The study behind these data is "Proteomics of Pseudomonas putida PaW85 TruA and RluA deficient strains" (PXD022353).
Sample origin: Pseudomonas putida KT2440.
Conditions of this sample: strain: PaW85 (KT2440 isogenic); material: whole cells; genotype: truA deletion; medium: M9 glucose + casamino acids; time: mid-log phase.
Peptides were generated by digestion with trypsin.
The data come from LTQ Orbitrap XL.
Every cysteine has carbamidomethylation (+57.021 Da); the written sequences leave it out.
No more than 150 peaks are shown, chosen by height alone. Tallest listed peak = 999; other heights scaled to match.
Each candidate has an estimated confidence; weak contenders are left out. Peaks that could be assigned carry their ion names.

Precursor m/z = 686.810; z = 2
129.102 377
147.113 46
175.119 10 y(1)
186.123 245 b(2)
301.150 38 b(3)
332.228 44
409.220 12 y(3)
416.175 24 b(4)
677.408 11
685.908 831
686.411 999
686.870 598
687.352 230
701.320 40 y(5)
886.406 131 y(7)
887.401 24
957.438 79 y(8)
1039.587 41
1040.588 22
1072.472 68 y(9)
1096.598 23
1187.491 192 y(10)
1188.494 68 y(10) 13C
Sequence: GKDDAGQYEAYR
P(correct): 99%
Modifications: none
Formula: C58H85N17O22
Share of listed intensity explained: 22%
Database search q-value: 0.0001
Observed mass: 1371.605 Da
Stretches of unproven order: G1-K2, G6-Q7, Y8-E9, A10-Y11